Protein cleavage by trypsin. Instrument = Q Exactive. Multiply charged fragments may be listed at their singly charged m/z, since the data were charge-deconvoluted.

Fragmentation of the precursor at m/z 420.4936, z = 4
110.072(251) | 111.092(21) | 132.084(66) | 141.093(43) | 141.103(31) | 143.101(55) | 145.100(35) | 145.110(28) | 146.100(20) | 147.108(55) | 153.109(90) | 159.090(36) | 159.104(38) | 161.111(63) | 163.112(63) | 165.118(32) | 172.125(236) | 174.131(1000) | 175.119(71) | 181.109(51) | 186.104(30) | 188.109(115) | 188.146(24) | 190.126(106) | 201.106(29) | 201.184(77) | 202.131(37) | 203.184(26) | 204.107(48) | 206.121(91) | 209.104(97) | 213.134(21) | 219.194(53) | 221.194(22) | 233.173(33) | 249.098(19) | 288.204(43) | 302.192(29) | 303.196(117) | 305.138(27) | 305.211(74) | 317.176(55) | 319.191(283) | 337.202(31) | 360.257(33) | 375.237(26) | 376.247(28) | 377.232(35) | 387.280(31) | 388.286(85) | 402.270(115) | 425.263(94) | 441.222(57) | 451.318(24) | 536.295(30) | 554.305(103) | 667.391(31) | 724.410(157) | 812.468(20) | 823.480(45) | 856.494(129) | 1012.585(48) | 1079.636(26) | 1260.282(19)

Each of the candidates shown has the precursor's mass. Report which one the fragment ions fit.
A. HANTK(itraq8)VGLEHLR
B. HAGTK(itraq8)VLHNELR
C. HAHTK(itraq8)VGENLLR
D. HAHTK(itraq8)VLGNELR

Final answer: A, HANTK(itraq8)VGLEHLR.

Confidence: 0.99
Peak identities: imm(H) 110.072; y1 175.119; a2 181.109; b2 209.104; y3++ 213.134; y2 288.204; b3-H2O 305.138; whole tag 305.211; b6+++ 319.191; y3 425.263; y4-H2O 536.295; y4 554.305; y5 667.391; y6 724.410; y7 823.480; b5 856.494; b7 1012.585